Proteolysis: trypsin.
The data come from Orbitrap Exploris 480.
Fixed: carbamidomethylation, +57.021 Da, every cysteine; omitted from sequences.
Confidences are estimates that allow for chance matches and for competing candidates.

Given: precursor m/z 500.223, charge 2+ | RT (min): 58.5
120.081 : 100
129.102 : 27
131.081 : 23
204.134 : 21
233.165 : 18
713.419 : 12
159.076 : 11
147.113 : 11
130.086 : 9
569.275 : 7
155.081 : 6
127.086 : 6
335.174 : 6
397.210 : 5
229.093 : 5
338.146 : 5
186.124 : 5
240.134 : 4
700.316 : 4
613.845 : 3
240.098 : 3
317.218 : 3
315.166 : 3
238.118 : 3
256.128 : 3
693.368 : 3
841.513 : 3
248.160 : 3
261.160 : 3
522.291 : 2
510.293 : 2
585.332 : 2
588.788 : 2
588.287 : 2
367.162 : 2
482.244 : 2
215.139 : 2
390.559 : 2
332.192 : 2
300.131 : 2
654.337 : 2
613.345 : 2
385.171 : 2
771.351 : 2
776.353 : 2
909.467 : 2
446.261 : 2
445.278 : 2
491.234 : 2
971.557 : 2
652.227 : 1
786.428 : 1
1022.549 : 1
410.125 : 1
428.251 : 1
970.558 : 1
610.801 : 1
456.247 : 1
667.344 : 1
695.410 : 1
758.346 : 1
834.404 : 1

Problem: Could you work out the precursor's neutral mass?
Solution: Mass (neutral) 998.431 Da, computed as (m/z − 1.00728) × 2.

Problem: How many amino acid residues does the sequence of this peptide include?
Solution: Residues: 10.

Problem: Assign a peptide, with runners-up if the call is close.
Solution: GGNAMSFMGK
Confidence in the match: very strong
Next best: none

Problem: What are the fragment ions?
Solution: 120.081 = imm. F, 129.102 = y1-H2O, 204.134 = y2, 147.113 = y1, 130.086 = y1-NH3, 569.275 = y5, 335.174 = y3, 229.093 = b3, 186.124 = y2-H2O, 700.316 = y6, 482.244 = y4, 300.131 = b4, 771.351 = y7